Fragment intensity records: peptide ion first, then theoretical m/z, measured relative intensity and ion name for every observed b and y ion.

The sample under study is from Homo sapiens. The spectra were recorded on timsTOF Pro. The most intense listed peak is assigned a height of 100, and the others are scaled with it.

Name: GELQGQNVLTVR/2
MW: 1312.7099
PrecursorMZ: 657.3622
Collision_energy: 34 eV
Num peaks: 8
375.235 69 y3
488.319 85 y4
587.388 54 y5
701.430 100 y6
826.405 34 b8
829.489 72 y7
886.510 64 y8
1014.569 62 y9

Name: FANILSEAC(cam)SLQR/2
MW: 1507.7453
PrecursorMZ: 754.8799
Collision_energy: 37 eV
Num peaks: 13
333.156 28 b3
446.240 23 b4
503.294 51 y4
559.324 24 b5
646.356 27 b6
663.324 20 y5
734.361 34 y6
846.436 30 b8
863.404 42 y7
950.436 100 y8
1063.520 63 y9
1176.604 28 y10
1290.647 13 y11

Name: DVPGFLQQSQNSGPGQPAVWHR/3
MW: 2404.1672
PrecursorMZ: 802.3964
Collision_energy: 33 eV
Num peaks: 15
369.177 47 b4
516.245 100 b5
524.278 76 y9++
552.789 73 y10++
629.329 28 b6
653.326 60 y12++
757.388 59 b7
765.415 83 y6
893.474 71 y7
945.472 68 y17++
1047.548 19 y9
1096.043 52 y20++
1104.570 51 y10
1116.035 45 b21++
1305.645 25 y12

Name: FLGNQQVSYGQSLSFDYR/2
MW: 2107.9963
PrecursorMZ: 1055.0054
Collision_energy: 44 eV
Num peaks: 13
453.209 100 y3
600.278 60 y4
687.310 79 y5
688.341 87 b6
787.410 69 b7
800.394 61 y6
887.426 29 y7
1037.505 63 b9
1072.506 52 y9
1222.585 41 b11
1322.601 26 y11
1421.670 41 y12
1656.802 16 b15

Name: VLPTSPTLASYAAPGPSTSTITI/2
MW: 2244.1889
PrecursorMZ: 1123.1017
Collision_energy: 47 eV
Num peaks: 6
880.514 100 b9
973.520 98 y10
1044.557 66 y11
1115.594 78 y12
1272.683 64 b13
1610.842 50 b17

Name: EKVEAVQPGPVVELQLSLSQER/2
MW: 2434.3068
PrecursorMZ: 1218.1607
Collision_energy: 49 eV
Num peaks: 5
557.293 6 b5
719.368 22 y6
784.420 100 b7
1301.706 14 y11
1554.849 39 y14

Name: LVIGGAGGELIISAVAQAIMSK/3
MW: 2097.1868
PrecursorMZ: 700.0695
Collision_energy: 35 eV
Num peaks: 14
234.145 54 y2
365.185 33 y3
478.269 70 y4
549.307 55 y5
625.367 39 b8
748.402 57 y7
754.409 44 b9
847.471 62 y8
858.472 57 y18++
867.493 100 b10
918.508 81 y9
980.578 45 b11
1005.540 23 y10
1118.624 49 y11

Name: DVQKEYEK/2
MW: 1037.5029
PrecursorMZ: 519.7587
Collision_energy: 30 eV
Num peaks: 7
568.261 75 y4
600.299 100 b5
696.356 75 y5
763.362 92 b6
824.415 91 y6
892.405 70 b7
923.483 78 y7

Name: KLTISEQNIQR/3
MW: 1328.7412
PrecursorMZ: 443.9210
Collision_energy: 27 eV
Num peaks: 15
242.186 65 b2
303.178 24 y2
343.234 47 b3
416.262 36 y3
437.723 51 y7++
456.318 39 b4
530.305 100 y4
543.350 53 b5
658.363 28 y5
672.393 25 b6
787.406 12 y6
800.451 9 b7
874.438 59 y7
914.494 47 b8
987.522 55 y8

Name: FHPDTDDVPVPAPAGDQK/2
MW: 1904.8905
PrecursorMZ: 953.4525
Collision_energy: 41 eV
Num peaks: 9
285.135 72 b2
518.257 50 y5
615.310 60 y6
783.400 100 y8
927.384 72 b8
979.521 55 y10
1123.505 55 b10
1308.643 44 y13
1621.770 47 y16

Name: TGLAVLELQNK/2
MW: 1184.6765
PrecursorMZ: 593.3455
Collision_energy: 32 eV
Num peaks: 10
261.156 62 y2
272.160 100 b3
343.198 91 b4
502.298 93 y4
555.350 58 b6
631.341 60 y5
684.393 43 b7
744.425 75 y6
843.493 85 y7
914.531 61 y8